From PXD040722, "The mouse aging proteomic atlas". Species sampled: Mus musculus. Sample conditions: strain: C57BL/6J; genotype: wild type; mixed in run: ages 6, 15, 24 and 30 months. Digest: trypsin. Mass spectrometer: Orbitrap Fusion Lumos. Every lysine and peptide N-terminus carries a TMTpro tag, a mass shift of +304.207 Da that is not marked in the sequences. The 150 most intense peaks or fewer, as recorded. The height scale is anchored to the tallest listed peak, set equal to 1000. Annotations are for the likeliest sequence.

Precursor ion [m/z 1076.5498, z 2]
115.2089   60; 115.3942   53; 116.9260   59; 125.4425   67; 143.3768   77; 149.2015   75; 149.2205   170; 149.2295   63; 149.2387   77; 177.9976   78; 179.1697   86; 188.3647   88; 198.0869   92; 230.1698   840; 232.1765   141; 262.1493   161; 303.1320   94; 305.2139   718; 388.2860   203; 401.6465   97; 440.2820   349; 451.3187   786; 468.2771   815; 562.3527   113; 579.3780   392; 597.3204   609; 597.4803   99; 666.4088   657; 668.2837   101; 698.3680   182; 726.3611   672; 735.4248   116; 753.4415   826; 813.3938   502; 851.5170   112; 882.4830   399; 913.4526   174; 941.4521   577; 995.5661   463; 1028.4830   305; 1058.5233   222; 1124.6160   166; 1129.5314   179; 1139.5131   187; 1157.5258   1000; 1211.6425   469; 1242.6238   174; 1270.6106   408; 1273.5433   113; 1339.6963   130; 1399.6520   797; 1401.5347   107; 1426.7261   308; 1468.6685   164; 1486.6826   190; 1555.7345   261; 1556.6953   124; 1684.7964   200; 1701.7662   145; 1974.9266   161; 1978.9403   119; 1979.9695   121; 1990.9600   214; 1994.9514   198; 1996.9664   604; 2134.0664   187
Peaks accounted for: 451.3187 is y1 +K, 579.3780 is y2 +Q, 666.4088 is y3 +S, 753.4415 is y4 +S, 882.4830 is y5 +E, 995.5661 is y6 +L, 1124.6160 is y7 +E, 1211.6425 is y8 +S, 1339.6963 is y9 +Q, 1426.7261 is y10 +S, 468.2771 is b1 +Y, 597.3204 is b2 +E, 726.3611 is b3 +E, 813.3938 is b4 +S, 941.4521 is b5 +Q, 1028.4830 is b6 +S, 1157.5258 is b7 +E, 1270.6106 is b8 +L, 1399.6520 is b9 +E, 1486.6826 is b10 +S, 1701.7662 is b12 +SQ, 562.3527 is y2-NH3, 735.4248 is y4-H2O, 1139.5131 is b7-H2O, 1468.6685 is b10-H2O, 1556.6953 is b11-NH3, 440.2820 is a1, 698.3680 is a3, 913.4526 is a5, 1129.5314 is a7, 303.1320 is SQS internal, 305.2139 is intact tag
Best hit: YEESQSELESSQK, probability 0.99
Formula: C79[13C]14H148N18[15N]4O35 | Intensity explained: 70% | Bond coverage: 12 of 12 | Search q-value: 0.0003 | Measured neutral mass: 2151.085 Da | Order not shown by the fragments: none